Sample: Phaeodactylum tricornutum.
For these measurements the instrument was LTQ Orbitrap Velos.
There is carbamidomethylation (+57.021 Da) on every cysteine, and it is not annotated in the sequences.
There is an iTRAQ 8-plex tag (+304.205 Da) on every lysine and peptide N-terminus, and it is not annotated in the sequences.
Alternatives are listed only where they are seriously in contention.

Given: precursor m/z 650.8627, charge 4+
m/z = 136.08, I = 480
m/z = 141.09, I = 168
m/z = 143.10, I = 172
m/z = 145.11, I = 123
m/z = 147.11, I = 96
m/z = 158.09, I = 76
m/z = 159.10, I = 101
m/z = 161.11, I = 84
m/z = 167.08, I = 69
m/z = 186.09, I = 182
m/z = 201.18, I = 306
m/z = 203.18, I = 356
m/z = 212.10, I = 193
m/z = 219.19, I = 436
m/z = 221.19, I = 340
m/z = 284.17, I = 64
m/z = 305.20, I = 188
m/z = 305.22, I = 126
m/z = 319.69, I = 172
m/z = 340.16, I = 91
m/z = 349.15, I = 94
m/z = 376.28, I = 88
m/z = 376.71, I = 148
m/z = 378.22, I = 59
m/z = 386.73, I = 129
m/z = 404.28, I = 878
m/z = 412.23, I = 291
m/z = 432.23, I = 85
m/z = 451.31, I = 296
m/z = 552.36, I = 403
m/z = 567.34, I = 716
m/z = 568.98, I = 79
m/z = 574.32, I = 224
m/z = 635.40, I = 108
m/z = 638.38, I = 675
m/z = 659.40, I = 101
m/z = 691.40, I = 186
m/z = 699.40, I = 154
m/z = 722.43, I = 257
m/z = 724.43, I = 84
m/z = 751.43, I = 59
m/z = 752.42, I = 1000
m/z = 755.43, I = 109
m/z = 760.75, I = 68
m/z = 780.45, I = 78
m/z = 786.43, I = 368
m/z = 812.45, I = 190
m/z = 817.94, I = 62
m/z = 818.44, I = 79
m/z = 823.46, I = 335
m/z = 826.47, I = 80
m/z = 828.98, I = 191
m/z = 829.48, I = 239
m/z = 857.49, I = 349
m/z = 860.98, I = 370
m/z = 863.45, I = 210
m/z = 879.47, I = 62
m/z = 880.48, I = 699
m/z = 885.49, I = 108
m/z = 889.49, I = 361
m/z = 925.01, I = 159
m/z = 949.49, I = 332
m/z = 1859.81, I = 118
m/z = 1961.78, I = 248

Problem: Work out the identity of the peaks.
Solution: 136.08 imm Y | 158.09 int. AN-CO | 186.09 int. AN | 212.10 int. PN | 305.22 cleaved tag | 340.16 int. PNQ | 349.15 int. YAN | 404.28 b1 | 451.31 y1 | 552.36 y2 | 567.34 b2 | 574.32 y9(3+) | 635.40 y3-CH4SO | 638.38 b3 | 659.40 y6-CH4SO(2+) | 691.40 y6(2+) | 699.40 y3 | 722.43 y4-CH4SO | 724.43 a4 | 752.42 b4 | 755.43 y7(2+) | 780.45 y8-CH4SO(2+) | 786.43 y4 | 812.45 y8(2+) | 823.46 b5 | 826.47 b10(2+) | 828.98 y9-CH4SO(2+) | 829.48 y9-CH4SO(2+) iso1 | 857.49 y10-CH4SO(2+) | 860.98 y9(2+) | 863.45 b6-NH3 | 880.48 b6 | 885.49 y5-CH4SO | 889.49 y10(2+) | 925.01 y11(2+) | 949.49 y5

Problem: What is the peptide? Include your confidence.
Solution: VYANAGPNQKYSM[+15.9949]TK 99%

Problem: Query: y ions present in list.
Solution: y1, y2, y3, y4, y5, y6, y7, y8, y9, y10 and y11.

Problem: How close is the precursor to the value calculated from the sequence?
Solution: The theoretical m/z is 650.8622, which gives an error of +0.8 ppm.

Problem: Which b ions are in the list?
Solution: b1, b2, b3, b4, b5, b6 and b10.

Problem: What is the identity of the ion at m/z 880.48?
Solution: m/z 880.48 represents b6, namely the first 6 residues (VYANAG), charge 1+.